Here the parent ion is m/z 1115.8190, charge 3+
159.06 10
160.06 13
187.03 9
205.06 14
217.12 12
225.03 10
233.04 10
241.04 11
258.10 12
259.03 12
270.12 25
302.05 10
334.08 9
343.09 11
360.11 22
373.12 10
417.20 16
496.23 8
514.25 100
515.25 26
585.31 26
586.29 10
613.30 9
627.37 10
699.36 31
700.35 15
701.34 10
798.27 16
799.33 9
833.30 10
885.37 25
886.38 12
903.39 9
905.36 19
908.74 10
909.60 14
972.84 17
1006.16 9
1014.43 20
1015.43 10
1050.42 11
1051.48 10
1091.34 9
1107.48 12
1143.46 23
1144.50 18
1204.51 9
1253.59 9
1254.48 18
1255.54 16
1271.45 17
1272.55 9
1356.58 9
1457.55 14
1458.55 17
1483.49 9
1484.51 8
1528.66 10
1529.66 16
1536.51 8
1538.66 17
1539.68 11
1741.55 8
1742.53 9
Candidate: MTSAFIDHFGFNDEEFGEQEESVNAPFDK(+8) (99%)
Theoretical neutral mass: 3344.4336 Da; Mass error: +0.5 ppm; Source protein: Serine/threonine-protein phosphatase 6 regulatory subunit 1 (PPP6R1, Q9UPN7); Protein positions: 561-589; Protein's organism: Homo sapiens; Order not fixed by the main ion series: M1-T2, S3-H8, N12-D13, G17-E18, D28-K29
Fragment ions: 205.06 (a2) | 233.04 (b2) | 270.12 (y2) | 302.05 (b3-H2O) | 373.12 (b4-H2O) | 417.20 (y3) | 496.23 (y4-H2O) | 514.25 (y4) | 515.25 (y4 13C) | 585.31 (y5) | 586.29 (y5 13C) | 699.36 (y6) | 700.35 (y6 13C) | 798.27 (y7) | 799.33 (y7 13C) | 885.37 (y8) | 886.38 (y8 13C) | 903.39 (b8) | 1014.43 (y9) | 1015.43 (y9 13C) | 1050.42 (b9) | 1051.48 (b9 13C) | 1107.48 (b10) | 1143.46 (y10) | 1144.50 (y10 13C) | 1253.59 (y11-H2O) | 1254.48 (b11) | 1255.54 (b11 13C) | 1271.45 (y11) | 1272.55 (y11 13C) | 1457.55 (y13) | 1483.49 (b13) | 1484.51 (b13 13C) | 1529.66 (b27-H2O++) | 1538.66 (b27++) | 1741.55 (b15) | 1742.53 (b15 13C)

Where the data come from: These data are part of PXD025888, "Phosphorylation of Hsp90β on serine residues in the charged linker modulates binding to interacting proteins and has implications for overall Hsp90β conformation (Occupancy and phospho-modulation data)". The sample analysed here came from Homo sapiens. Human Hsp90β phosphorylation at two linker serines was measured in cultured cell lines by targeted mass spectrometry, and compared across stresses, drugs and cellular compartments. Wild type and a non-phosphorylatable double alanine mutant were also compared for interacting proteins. Data acquired on Orbitrap Fusion. Low-resolution MS/MS; allow 0.5 m/z on fragment masses.